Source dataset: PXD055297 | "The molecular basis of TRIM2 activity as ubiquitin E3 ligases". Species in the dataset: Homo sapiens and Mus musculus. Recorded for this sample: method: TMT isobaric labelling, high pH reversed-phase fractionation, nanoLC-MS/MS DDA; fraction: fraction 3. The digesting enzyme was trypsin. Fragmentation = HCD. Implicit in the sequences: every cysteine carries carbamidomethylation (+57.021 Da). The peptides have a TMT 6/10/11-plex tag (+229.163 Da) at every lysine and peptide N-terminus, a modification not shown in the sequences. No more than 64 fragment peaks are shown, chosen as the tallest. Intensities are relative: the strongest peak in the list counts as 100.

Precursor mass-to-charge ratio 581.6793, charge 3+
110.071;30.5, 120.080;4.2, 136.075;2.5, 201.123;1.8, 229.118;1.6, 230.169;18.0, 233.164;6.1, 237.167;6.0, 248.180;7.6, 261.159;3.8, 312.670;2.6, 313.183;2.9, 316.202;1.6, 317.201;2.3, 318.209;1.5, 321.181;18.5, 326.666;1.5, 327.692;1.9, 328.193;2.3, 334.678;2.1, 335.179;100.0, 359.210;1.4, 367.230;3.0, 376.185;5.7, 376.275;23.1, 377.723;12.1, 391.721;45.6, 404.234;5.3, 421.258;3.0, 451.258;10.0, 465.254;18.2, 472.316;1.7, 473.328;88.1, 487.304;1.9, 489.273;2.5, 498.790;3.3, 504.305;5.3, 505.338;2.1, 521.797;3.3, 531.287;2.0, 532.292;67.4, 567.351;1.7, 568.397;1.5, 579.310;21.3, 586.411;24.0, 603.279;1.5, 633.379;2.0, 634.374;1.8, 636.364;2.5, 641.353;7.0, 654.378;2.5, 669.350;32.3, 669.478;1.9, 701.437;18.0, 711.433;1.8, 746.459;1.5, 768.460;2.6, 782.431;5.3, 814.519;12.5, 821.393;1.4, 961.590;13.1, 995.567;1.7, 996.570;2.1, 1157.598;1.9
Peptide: SSQHLFLDLPK, probability 99%
Modifications: only the fixed ones; Chemical formula: C75[13C]8H133N17[15N]2O21; Matched intensity: 83%; Cleavages seen: 10 of 10; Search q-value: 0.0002; Observed mass: 1742.016 Da
Ions assigned: 110.07 imm(H); 120.08 imm(F); 201.12 internal LD-CO; 229.12 internal LD; 230.17 cleaved tag; 233.16 internal LF-CO; 237.17 y2^2; 261.16 internal LF; 317.20 b1; 326.67 b4-NH3^2; 335.18 b4^2; 376.19 internal FLD; 376.28 y1; 391.72 b5^2; 404.23 b2; 465.25 b6^2; 473.33 y2; 489.27 internal LFLD; 521.80 b7^2; 532.29 b3; 568.40 y3-H2O; 579.31 b8^2; 586.41 y3; 641.35 a4; 669.35 b4; 701.44 y4; 782.43 b5; 814.52 y5; 961.59 y6